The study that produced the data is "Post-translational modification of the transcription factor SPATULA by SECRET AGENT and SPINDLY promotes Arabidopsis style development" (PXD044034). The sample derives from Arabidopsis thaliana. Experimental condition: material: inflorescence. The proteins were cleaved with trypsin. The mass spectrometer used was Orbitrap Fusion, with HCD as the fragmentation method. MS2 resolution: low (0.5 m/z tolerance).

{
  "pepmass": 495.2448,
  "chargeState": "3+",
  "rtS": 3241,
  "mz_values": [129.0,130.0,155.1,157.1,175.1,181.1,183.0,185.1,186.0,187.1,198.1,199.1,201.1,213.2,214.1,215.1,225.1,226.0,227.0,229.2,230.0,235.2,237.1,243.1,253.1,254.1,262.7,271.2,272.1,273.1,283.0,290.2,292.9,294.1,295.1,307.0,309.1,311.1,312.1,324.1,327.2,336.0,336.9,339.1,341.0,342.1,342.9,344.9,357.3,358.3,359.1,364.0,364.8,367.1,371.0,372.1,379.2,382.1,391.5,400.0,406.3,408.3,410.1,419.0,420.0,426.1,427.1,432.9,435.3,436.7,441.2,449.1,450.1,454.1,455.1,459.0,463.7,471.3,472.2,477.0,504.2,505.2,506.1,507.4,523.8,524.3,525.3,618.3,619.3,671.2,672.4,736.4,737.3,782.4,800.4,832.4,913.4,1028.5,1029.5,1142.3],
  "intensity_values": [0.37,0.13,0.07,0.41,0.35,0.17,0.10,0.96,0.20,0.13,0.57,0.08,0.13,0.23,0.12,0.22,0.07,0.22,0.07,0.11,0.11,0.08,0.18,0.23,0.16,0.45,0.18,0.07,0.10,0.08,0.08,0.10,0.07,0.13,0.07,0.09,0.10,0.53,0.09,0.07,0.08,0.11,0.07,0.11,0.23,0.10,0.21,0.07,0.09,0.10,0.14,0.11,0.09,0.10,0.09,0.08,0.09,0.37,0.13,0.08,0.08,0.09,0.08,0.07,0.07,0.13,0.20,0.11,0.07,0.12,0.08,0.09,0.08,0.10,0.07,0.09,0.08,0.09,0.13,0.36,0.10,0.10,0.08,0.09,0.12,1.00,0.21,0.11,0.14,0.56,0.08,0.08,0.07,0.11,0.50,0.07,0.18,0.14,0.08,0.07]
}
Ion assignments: 157.1 (y(1)-H2O) | 175.1 (y(1)) | 185.1 (a(2)) | 213.2 (b(2)) | 262.7 (y(4)++) | 272.1 (y(2)-H2O) | 290.2 (y(2)) | 324.1 (b(3)-H2O) | 342.9 (b(6)++) | 427.1 (y(3)) | 524.3 (y(4)) | 525.3 (y(4) iso1) | 671.2 (y(5)) | 672.4 (y(5) iso1) | 800.4 (y(6)) | 913.4 (y(7)) | 1028.5 (y(8)) | 1029.5 (y(8) iso1)
Candidate: VLENDLEFPHDR
Estimated probability: 99%
PTMs: none
Elemental formula: C65H98N18O22
Calculated mass: 1482.7103 Da
Error: +1.5 ppm
Bonds covered: 9 of 11
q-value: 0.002